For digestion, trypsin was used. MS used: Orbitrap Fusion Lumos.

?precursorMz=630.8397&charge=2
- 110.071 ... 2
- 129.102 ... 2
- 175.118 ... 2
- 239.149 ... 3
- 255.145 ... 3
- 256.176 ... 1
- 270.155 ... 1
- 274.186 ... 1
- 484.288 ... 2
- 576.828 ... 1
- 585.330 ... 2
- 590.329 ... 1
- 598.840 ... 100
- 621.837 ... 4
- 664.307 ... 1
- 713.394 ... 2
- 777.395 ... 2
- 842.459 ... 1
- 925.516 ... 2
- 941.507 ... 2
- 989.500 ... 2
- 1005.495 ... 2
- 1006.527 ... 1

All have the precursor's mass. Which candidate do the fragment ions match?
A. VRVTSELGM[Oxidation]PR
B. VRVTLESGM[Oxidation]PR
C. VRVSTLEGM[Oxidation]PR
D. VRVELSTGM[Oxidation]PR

Which one? D, VRVELSTGM[Oxidation]PR. The counts of b and y ions that match are 5 for A, 5 for B, 5 for C and 8 for D.

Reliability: 0.99
Ions assigned: 175.12: y1 | 664.31: y6 | 777.40: y7 | 1005.50: y9 | 256.18: b2 | 484.29: b4 | 842.46: b8 | 989.50: b9 | 255.15: y2-NH3 | 713.39: y7-CH4SO | 941.51: y9-CH4SO | 239.15: b2-NH3 | 598.84: precursor-CH4SO++ | 621.84: precursor-H2O++